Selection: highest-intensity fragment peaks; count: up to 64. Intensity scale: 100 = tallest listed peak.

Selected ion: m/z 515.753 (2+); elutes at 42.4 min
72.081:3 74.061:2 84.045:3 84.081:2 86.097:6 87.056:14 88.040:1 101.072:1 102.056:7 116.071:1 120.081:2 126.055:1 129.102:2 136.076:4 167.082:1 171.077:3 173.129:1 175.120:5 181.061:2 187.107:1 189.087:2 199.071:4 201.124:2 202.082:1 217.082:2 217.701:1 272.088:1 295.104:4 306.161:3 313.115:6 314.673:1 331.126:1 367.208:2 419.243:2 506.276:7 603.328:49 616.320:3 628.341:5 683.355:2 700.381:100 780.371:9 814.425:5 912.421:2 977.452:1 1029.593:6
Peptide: ESNPPSLMR, probability 99%
Monoisotopic mass: 1029.4913 Da | Explained intensity: 78% | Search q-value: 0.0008 | Protein match: Tetratricopeptide repeat protein 14 (TTC14, Q96N46) | Location: 274-282 | Taxon: Homo sapiens | Neutral mass: 1029.491 Da
Fragment ions: 84.045 imm(E-H2O), 86.097 imm(L/I), 87.056 imm(N), 102.056 a1, 173.129 int SL-CO, 175.120 y1, 189.087 a2, 199.071 b2-H2O, 201.124 int SL, 202.082 int SN, 217.082 b2, 306.161 y2, 313.115 b3-H2O, 331.126 b3, 419.243 y3, 506.276 y4, 603.328 y5, 683.355 y6-NH3, 700.381 y6, 814.425 y7

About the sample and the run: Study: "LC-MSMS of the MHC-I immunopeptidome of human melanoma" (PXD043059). This one is from Homo sapiens. Recorded for this sample: extract: MHC class I immunoprecipitated peptides. Proteolytic digestion was not part of the sample preparation. Instrument | orbitrap.